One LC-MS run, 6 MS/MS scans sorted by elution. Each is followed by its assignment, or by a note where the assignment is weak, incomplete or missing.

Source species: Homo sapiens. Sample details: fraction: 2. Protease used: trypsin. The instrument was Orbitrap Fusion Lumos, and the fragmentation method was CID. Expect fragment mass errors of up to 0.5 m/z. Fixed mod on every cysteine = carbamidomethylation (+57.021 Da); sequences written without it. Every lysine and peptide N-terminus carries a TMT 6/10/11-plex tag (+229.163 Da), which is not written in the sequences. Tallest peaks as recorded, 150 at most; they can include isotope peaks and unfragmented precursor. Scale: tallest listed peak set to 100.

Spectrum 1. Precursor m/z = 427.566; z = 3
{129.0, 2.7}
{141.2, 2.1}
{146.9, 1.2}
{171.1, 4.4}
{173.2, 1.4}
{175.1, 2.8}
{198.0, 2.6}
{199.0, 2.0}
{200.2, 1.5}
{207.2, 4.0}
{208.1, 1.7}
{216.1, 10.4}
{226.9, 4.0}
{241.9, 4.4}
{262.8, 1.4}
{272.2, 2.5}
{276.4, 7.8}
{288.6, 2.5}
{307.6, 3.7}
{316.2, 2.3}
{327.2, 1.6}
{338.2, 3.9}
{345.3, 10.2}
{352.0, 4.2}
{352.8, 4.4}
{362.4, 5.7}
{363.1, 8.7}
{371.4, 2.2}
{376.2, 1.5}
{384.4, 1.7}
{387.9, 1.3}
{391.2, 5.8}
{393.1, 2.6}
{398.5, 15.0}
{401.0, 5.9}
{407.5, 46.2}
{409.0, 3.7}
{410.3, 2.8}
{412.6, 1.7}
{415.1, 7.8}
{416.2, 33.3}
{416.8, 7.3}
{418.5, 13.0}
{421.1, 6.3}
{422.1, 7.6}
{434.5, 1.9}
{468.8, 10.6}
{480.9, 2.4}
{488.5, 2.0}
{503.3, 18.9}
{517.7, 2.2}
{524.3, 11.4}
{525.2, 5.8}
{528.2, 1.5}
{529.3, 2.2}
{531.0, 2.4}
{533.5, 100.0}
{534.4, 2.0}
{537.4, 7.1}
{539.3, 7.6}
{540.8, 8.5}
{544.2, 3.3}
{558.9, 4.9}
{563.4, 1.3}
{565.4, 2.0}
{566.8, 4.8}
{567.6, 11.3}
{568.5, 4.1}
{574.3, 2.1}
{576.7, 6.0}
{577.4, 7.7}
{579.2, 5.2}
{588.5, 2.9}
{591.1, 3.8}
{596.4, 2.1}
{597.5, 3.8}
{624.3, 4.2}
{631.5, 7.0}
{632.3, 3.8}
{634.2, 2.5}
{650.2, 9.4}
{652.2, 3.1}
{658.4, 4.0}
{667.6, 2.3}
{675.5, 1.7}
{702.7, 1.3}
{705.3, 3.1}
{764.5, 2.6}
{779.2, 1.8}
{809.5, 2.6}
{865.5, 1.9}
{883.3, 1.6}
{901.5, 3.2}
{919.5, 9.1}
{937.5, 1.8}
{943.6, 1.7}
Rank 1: no reliable match
Measured neutral mass: 1279.676 Da

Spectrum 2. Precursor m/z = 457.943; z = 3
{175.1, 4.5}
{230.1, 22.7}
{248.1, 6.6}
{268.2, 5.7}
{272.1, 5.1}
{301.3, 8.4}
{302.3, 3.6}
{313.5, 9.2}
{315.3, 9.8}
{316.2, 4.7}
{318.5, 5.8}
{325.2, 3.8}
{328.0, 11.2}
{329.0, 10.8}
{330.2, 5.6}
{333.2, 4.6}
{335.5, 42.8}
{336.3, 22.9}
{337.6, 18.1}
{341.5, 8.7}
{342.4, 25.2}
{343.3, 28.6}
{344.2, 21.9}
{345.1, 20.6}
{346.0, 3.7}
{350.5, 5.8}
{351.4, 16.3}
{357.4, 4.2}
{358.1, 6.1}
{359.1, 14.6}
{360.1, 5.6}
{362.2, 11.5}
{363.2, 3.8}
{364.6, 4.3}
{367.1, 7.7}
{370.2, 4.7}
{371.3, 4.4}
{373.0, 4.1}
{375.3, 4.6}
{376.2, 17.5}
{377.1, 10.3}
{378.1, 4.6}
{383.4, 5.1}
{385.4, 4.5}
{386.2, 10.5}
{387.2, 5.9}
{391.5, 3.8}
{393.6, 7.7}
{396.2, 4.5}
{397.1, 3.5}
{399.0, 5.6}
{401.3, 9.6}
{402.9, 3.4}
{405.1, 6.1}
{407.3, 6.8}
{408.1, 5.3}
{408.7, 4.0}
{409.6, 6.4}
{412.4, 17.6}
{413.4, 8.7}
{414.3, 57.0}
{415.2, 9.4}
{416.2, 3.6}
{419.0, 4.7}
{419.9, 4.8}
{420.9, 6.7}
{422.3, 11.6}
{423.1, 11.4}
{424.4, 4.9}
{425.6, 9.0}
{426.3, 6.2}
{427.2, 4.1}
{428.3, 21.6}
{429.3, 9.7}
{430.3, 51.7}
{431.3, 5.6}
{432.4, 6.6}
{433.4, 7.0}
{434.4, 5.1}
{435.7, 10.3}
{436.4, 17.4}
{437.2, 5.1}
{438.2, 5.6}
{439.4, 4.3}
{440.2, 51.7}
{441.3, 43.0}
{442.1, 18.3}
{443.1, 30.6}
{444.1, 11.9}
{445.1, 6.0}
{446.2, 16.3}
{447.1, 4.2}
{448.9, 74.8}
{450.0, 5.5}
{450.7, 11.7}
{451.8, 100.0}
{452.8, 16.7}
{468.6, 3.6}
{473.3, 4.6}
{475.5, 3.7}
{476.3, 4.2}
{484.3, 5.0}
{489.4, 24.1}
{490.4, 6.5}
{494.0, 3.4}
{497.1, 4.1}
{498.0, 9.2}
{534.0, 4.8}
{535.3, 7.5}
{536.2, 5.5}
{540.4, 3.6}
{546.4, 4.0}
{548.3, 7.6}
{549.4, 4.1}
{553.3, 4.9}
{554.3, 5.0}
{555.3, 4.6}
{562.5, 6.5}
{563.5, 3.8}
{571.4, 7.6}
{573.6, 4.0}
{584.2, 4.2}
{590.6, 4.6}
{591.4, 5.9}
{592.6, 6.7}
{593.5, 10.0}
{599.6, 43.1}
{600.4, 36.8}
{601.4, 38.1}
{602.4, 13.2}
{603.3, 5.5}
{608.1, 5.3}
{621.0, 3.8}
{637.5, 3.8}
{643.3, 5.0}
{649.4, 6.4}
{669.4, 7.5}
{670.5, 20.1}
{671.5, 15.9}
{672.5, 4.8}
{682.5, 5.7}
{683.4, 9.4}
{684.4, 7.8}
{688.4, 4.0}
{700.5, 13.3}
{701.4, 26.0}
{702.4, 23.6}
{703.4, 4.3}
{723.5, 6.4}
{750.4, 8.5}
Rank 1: no peptide assigned
Measured neutral mass: 1370.807 Da

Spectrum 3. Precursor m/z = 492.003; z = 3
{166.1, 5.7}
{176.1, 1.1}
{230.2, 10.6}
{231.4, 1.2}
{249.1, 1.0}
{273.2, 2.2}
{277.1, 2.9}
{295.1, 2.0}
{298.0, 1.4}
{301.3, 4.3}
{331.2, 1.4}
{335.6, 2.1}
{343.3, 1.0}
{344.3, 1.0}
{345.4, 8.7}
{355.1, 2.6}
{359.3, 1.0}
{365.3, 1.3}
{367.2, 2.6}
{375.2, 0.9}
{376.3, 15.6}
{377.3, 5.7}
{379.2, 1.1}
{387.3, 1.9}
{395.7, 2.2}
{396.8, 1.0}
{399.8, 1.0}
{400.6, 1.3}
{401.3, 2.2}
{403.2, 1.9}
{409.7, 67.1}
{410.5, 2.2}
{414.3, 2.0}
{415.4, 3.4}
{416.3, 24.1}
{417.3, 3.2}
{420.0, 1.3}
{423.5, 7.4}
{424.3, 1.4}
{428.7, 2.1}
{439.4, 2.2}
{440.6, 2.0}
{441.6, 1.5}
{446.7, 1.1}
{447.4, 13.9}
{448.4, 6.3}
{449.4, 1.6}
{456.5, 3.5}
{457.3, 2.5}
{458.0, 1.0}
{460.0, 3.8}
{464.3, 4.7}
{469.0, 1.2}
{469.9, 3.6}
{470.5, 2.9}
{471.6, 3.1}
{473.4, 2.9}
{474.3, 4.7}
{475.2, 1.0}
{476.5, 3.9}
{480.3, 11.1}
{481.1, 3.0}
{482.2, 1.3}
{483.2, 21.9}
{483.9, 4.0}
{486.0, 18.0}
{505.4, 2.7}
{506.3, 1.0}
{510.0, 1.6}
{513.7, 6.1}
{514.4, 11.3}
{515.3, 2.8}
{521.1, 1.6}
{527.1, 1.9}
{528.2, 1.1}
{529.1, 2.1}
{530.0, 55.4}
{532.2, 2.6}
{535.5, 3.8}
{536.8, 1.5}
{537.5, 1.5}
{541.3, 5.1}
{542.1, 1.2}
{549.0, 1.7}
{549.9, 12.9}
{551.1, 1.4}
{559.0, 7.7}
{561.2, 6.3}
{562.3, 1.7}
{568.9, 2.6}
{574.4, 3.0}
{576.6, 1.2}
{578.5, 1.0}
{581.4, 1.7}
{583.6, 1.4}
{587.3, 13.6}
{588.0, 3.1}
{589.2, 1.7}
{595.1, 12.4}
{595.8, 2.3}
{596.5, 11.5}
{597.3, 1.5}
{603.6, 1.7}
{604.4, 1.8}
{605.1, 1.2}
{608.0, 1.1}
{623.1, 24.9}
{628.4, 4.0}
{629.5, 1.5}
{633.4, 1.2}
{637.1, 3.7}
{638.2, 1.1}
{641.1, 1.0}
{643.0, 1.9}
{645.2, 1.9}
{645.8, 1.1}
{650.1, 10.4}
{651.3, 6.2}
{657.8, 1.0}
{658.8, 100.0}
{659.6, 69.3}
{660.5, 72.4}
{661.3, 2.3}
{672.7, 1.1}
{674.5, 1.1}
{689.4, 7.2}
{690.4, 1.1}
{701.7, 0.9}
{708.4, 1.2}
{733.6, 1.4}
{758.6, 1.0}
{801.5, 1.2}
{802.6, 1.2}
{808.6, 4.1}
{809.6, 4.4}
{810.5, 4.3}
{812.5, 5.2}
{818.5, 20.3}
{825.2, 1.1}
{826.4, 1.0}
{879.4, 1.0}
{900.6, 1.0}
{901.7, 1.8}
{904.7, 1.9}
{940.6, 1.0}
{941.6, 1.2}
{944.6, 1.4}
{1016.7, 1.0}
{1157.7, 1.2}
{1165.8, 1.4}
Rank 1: none found
Measured neutral mass: 1472.987 Da

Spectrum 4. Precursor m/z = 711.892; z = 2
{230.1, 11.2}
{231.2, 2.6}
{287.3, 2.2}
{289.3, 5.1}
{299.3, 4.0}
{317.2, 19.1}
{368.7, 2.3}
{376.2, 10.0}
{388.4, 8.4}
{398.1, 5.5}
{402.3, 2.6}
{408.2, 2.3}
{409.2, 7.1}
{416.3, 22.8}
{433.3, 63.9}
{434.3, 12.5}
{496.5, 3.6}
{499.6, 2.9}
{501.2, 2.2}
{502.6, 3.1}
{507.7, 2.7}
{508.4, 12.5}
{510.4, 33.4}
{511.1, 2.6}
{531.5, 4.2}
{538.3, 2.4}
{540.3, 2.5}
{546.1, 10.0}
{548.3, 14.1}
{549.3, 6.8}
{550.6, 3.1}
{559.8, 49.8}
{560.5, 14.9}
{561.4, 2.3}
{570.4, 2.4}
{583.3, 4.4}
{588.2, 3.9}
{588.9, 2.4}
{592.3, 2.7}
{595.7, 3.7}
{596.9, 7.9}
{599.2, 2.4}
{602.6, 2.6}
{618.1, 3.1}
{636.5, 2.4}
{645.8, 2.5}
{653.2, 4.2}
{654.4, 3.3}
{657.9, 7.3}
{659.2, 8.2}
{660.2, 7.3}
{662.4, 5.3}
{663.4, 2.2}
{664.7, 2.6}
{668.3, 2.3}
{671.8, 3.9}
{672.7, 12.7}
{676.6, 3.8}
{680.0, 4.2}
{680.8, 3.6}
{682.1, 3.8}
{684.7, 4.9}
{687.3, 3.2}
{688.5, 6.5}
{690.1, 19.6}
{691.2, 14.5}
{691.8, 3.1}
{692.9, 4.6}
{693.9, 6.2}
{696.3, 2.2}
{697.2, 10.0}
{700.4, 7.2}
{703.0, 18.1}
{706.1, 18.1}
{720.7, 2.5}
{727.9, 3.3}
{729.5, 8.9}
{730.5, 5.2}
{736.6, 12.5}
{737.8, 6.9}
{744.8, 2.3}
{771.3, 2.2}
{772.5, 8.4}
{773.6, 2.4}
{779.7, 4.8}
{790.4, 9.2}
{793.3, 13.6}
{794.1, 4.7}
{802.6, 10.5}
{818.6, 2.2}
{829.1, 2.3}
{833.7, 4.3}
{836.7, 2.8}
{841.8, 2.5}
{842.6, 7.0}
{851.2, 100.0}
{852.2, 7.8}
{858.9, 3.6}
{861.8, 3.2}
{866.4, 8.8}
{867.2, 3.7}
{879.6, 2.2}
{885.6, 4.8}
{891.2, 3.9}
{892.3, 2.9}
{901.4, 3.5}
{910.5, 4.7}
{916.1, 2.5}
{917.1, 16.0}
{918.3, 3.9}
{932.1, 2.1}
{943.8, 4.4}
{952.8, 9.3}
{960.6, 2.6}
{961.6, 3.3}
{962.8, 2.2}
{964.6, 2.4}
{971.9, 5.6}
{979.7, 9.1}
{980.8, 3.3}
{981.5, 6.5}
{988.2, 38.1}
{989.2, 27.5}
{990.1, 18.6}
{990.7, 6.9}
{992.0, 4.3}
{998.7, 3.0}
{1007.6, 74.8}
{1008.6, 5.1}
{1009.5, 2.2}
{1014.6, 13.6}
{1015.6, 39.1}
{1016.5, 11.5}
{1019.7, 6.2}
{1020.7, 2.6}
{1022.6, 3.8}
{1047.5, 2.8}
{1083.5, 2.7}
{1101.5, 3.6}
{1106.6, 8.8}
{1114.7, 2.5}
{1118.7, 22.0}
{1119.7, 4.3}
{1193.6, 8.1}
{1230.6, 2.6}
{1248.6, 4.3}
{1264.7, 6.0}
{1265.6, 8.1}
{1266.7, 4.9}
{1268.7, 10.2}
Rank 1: SVPGTTLESFR [0.95]
Modified residues: only the fixed ones
Backbone bonds with an ion: 7 of 10
Measured neutral mass: 1421.769 Da
Ion assignments: 409.2 y3+; 538.3 y4+; 910.5 y8+; 1007.6 y9+; 1106.6 y10+; 317.2 b1+; 416.3 b2+; 570.4 b4+; 772.5 b6+; 885.6 b7+; 1014.6 b8+; 289.3 a1+; 388.4 a2+; 703.0 p-H2O++; 773.6 b6+ 13C; 1008.6 y9+ 13C

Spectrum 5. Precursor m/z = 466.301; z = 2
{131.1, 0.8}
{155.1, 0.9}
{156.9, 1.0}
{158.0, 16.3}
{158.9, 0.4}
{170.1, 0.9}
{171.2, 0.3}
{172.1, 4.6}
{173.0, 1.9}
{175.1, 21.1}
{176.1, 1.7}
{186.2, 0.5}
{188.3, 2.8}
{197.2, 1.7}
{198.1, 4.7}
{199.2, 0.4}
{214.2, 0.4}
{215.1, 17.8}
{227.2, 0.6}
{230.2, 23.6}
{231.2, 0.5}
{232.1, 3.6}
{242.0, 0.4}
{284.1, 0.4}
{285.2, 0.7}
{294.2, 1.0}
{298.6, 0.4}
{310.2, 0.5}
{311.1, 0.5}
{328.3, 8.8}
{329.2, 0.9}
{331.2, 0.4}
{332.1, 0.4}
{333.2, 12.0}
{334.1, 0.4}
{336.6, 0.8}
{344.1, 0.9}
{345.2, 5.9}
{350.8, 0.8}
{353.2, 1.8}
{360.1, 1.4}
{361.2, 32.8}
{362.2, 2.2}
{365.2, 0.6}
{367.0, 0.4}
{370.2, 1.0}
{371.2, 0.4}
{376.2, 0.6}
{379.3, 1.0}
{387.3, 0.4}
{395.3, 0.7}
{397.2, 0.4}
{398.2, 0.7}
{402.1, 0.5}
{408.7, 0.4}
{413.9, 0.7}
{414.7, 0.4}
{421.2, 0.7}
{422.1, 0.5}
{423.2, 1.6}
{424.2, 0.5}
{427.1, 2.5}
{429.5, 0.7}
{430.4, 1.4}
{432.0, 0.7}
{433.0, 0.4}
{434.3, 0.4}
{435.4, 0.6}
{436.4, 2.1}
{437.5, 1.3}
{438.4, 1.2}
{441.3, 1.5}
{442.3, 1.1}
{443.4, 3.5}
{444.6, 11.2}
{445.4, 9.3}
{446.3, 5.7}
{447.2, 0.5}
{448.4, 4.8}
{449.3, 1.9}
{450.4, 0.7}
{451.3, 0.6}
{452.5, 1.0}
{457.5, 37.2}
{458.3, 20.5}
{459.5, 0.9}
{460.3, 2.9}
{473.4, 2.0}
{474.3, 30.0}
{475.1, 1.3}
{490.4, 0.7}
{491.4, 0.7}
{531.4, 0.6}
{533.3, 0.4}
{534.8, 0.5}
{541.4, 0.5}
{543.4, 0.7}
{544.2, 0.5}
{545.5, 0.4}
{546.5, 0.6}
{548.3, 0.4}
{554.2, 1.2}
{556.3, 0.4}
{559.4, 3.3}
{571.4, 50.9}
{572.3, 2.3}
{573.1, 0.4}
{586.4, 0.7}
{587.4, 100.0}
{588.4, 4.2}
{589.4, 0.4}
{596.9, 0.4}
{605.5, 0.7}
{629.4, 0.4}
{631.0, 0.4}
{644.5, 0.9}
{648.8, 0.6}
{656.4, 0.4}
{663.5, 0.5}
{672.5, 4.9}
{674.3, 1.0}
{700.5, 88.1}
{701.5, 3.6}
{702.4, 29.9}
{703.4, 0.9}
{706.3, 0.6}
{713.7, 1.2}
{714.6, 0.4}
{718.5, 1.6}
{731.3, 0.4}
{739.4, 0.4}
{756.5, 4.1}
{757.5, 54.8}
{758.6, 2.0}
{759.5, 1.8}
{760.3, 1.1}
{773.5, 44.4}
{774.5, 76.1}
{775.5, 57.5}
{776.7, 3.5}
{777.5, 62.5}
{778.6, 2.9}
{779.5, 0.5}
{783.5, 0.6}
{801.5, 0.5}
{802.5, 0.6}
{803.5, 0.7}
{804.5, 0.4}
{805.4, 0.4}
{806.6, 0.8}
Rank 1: none found
Measured neutral mass: 930.587 Da

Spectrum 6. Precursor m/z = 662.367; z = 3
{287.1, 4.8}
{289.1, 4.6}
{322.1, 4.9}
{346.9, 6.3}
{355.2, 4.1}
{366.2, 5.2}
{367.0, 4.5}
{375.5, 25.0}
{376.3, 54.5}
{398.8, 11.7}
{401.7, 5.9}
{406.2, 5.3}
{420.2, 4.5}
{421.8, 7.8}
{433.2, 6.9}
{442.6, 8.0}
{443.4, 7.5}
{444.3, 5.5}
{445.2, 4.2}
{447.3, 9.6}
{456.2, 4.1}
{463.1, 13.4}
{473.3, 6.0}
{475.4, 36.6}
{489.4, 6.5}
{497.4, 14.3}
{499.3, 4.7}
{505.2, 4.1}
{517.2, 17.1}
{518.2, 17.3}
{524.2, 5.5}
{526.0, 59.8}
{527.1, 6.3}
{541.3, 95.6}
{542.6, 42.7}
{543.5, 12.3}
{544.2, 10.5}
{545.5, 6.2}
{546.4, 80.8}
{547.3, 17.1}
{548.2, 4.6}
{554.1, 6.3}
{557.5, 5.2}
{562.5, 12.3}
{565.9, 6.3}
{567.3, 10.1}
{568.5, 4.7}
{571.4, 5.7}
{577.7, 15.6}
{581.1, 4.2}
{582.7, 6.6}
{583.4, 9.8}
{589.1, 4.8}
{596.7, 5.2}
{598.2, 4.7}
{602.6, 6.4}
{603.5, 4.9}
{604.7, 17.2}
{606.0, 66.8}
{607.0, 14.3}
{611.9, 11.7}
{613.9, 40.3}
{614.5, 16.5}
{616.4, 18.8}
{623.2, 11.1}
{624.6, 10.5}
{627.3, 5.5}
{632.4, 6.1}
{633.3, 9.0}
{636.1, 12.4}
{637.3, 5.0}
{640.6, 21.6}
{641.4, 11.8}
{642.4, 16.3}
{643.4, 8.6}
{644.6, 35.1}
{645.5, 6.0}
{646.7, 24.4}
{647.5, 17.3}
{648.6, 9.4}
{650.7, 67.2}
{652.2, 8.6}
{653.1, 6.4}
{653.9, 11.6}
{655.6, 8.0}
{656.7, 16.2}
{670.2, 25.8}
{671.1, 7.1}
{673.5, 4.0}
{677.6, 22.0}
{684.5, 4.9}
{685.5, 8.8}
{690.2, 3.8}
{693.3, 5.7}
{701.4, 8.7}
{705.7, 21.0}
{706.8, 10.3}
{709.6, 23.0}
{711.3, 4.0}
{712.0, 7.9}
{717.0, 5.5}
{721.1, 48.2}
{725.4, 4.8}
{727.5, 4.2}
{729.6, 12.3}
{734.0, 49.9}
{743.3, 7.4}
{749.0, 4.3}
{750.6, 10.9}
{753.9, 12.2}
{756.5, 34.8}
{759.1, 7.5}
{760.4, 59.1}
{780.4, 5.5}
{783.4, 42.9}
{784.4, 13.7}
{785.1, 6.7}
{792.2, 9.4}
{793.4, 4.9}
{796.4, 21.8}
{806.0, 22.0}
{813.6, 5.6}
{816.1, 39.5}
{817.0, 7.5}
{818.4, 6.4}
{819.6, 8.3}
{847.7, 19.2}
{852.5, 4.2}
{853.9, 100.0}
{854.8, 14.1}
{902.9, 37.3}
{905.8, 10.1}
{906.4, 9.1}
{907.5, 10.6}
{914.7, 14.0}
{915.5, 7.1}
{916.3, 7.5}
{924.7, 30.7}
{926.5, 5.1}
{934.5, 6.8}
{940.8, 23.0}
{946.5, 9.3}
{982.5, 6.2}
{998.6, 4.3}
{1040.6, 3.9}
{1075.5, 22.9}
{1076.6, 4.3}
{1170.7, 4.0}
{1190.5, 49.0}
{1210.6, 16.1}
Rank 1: no confident match
Measured neutral mass: 1984.079 Da